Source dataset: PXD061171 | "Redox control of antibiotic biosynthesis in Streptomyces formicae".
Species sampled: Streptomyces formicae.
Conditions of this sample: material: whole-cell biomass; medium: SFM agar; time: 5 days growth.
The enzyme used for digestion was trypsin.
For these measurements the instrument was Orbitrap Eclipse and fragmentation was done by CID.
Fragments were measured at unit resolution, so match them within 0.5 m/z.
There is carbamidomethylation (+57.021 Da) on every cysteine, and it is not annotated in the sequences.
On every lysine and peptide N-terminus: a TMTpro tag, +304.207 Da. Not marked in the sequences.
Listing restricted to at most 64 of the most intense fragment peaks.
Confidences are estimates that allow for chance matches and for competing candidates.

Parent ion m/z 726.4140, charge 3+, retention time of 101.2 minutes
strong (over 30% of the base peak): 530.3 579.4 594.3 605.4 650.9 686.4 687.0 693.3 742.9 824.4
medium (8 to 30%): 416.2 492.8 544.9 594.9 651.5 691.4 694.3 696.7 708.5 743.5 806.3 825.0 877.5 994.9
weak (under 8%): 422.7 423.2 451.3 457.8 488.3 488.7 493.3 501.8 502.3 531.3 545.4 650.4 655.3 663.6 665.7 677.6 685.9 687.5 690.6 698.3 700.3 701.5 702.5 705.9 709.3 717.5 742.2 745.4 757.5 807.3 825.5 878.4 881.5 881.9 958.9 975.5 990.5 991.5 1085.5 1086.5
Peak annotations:
ion	m/z
y4	416.2
y5	530.3
y5 iso1	531.3
b9(2+)	544.9
b10(2+)	594.3
b11(2+)	650.9
b12(2+)	686.4
y6	693.3
y6 iso1	694.3
b13(2+)	742.9
y7	806.3
y7 iso1	807.3
b14(2+)	824.4
y8	877.5
y8 iso1	878.4
b15(2+)	881.5
b8	975.5
y9	990.5
y9 iso1	991.5
Sequences that fit:
  LAAAASADLVLALYNPGSR, 99%
PTMs: only the fixed ones; Molecular formula: C91[13C]7H162N24[15N]2O29; Theoretical neutral mass: 2176.2177 Da; Intensity explained: 52%; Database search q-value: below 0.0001